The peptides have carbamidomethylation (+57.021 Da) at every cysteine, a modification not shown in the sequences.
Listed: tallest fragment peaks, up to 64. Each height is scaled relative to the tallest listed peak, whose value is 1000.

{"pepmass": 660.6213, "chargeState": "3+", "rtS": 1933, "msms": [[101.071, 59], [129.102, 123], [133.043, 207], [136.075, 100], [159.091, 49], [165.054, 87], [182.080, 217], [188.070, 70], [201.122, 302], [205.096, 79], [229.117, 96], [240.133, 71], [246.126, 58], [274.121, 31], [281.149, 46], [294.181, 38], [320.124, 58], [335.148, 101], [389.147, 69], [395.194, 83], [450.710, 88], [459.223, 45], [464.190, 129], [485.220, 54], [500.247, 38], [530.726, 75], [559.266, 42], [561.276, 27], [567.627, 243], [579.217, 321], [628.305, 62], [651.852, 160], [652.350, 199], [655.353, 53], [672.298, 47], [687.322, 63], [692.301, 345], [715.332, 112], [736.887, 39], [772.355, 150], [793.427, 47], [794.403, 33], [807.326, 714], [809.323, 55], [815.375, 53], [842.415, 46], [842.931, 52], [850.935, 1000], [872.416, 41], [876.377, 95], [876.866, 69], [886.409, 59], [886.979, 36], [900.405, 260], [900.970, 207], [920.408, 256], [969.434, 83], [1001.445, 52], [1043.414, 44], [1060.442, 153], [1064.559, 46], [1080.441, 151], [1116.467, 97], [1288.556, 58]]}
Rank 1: DLDRQSGQCLDIDECR, 99%
Modified residues: only the fixed ones
Share of listed intensity explained: 51%
Bond coverage: 12 of 15
Protein: Fibulin-5 (FBLN5, Q9UBX5)
Position in protein: 32-47
Precursor neutral mass: 1978.842 Da
Residues whose order the peaks leave open: D1-L2, D3-R4, C15-R16
Fragment matches: [(335.148, "y2 +CR"), (464.190, "y3 +E"), (579.217, "y4 +D"), (692.301, "y5 +I"), (807.326, "y6 +D"), (920.408, "y7 +L"), (1080.441, "y8 +C"), (876.377, "y14^2+"), (229.117, "b2 +DL"), (500.247, "b4 +DR"), (628.305, "b5 +Q"), (715.332, "b6 +S"), (772.355, "b7 +G"), (900.405, "b8 +Q"), (450.710, "b8^2+"), (1060.442, "b9 +C"), (530.726, "b9^2+"), (1288.556, "b11 +LD"), (1043.414, "b9-17"), (201.122, "a2"), (872.416, "a8"), (246.126, "internal CL-28"), (274.121, "internal CL"), (389.147, "internal CLD"), (101.071, "imm Q"), (133.043, "imm C(cam)")]

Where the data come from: This one is from Homo sapiens. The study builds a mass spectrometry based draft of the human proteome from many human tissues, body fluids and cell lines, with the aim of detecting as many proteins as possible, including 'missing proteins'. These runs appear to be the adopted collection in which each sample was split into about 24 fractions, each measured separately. The fragments were produced by HCD.